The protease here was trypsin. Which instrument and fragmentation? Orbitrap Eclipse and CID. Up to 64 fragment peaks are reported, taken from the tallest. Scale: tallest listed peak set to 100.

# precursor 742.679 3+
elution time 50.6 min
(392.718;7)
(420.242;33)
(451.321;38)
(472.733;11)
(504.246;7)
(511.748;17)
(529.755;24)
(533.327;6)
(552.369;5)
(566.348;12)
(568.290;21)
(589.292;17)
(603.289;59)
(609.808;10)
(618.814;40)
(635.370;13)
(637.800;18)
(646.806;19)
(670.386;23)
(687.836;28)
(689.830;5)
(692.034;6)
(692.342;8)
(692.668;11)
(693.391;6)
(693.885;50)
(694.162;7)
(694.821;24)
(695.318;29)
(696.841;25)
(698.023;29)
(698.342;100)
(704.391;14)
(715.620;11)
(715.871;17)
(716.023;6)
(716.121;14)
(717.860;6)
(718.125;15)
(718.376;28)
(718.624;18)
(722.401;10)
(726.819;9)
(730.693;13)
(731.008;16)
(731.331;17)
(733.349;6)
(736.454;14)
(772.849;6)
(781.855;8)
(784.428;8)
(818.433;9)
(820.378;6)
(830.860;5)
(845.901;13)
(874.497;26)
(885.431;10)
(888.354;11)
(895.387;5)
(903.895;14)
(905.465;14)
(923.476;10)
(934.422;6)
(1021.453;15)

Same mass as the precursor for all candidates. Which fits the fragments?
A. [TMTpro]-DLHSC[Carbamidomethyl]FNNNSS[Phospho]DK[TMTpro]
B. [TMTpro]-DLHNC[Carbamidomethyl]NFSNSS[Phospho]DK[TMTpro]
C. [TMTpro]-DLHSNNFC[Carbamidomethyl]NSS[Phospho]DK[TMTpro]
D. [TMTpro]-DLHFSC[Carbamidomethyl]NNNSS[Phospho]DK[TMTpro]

(B)

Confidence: high, 90%
Close rivals: [TMTpro]-DLHNC[Carbamidomethyl]NFSNS[Phospho]SDK[TMTpro] (very low, 5%)
Fragment assignments (first sequence): b4(2+) at 392.718, b1 at 420.242, y1 at 451.321, b5(2+) at 472.733, b6(2+) at 529.755, b2 at 533.327, y2 at 566.348, b7(2+) at 603.289, y3-H3PO4 at 635.370, b8-H2O(2+) at 637.800, b8(2+) at 646.806, b3 at 670.386, b9-H2O(2+) at 694.821, b9-NH3(2+) at 695.318, y4-H3PO4 at 722.401, y3 at 733.349, b11-H3PO4(2+) at 781.855, b4 at 784.428, y4 at 820.378, b12(2+) at 888.354, y12-NH3(2+) at 895.387, y12(2+) at 903.895, y6-H3PO4 at 923.476, y5 at 934.422, y6 at 1021.453